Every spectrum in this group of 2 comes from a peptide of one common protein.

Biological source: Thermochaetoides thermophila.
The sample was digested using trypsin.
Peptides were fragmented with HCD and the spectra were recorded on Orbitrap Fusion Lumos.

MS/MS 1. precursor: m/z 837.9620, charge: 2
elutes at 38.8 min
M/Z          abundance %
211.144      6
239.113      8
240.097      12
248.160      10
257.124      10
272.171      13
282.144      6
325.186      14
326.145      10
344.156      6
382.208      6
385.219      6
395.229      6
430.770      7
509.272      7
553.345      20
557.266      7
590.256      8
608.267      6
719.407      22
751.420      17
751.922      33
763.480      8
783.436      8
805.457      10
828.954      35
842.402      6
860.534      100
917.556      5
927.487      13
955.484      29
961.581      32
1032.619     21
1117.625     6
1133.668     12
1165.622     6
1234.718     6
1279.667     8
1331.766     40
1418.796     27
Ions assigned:
211.144,internal PI
239.113,b2-H2O
240.097,b2-NH3
257.124,b2
272.171,y2
326.145,b3-H2O
344.156,b3
430.770,y8 2+
553.345,y5
763.480,y7
828.954,precursor-H2O 2+
860.534,y8
961.581,y9
1032.619,y10
1133.668,y11
1234.718,y12
1331.766,y13
1418.796,y14
Candidate sequences:
* QQSPTTATPPIPAIPR (prob. 0.99)

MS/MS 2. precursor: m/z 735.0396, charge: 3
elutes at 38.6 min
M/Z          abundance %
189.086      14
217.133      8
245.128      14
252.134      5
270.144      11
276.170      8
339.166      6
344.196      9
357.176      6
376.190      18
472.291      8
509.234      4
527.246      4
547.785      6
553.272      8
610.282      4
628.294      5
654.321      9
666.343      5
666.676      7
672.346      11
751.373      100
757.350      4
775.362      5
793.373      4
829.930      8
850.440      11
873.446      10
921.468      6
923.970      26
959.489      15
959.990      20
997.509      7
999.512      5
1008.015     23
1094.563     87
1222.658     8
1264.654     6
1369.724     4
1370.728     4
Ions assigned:
189.086,b2
217.133,internal PF-CO
245.128,internal PF
252.134,internal PAT-H2O
270.144,internal PAT
276.170,internal FK
339.166,b4-H2O
344.196,internal PFV
357.176,b4
376.190,y7 2+
472.291,internal KPFV
527.246,b6-H2O
547.785,y10 2+
553.272,y5
654.321,y6
672.346,y19 3+
751.373,y7
829.930,y15 2+
850.440,y8
873.446,y16 2+
923.970,y17 2+
959.489,y18 2+
959.990,y18 2+ M+1
997.509,y9
1008.015,y19 2+
1094.563,y10
1222.658,y11
1369.724,y12
1370.728,y12 M+1
Candidate sequences:
* TSPATSSTTFKPFVPTSSFGR (prob. 0.99)

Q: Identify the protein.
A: Putative calcium ion binding protein (CTHT_0015240, G0S1Y0, Chaetomium thermophilum).

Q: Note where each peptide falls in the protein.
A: QQSPTTATPPIPAIPR (242-257), TSPATSSTTFKPFVPTSSFGR (459-479).

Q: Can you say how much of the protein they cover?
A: covered=37; length=1274 residues; coverage=3%